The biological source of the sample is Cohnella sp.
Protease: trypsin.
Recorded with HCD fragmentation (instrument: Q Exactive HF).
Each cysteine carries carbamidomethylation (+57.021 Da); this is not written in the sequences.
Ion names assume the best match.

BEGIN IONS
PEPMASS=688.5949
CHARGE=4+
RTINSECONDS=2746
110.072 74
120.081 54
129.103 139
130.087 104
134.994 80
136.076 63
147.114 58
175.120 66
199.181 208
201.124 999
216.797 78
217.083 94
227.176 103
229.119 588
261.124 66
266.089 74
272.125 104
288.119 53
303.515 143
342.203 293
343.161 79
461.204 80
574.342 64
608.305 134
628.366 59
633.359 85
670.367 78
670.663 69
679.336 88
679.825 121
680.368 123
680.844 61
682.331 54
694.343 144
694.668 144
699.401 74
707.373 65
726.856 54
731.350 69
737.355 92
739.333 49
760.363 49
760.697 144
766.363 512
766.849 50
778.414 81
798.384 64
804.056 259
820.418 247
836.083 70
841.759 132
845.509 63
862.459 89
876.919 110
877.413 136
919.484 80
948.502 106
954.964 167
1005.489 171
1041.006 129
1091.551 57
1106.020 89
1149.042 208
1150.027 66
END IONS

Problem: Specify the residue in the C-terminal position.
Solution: Arginine [R].

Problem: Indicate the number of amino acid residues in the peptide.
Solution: Residue count: 24.

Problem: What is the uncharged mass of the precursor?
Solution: First m/z − 1.00728, then × 4: 2750.350 Da.

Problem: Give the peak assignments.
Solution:
| m/z | ion |
|---|---|
| 175.120 | y1 |
| 820.418 | y7 |
| 919.484 | y8 |
| 726.856 | y12++ |
| 876.919 | y14++ |
| 954.964 | y16++ |
| 1005.489 | y17++ |
| 670.663 | y17+++ |
| 1041.006 | y18++ |
| 694.343 | y18+++ |
| 737.355 | y19+++ |
| 1149.042 | y20++ |
| 766.363 | y20+++ |
| 804.056 | y21+++ |
| 841.759 | y22+++ |
| 229.119 | b2 |
| 342.203 | b3 |
| 201.124 | a2 |
| 199.181 | int IL-CO |
| 217.083 | int SE |
| 227.176 | int IL |
| 288.119 | int SEA |
| 110.072 | H immonium |
| 136.076 | Y immonium |
| 877.413 | y14++ isotope |

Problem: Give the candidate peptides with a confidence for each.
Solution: DILLSEATGVHYHVCHVSTEQSIR - 0.99

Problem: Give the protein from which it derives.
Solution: Dihydroorotase (pyrC, A0A3D9KJ24, Cohnella phaseoli), residues 220 to 243 (not unique: other genes encoding it, 1).

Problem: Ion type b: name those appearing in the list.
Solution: b2 and b3.

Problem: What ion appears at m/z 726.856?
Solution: The peak at m/z 726.856 comes from y12++, that is, the last 12 residues (HVCHVSTEQSIR), charge 2+.

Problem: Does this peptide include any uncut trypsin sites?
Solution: None.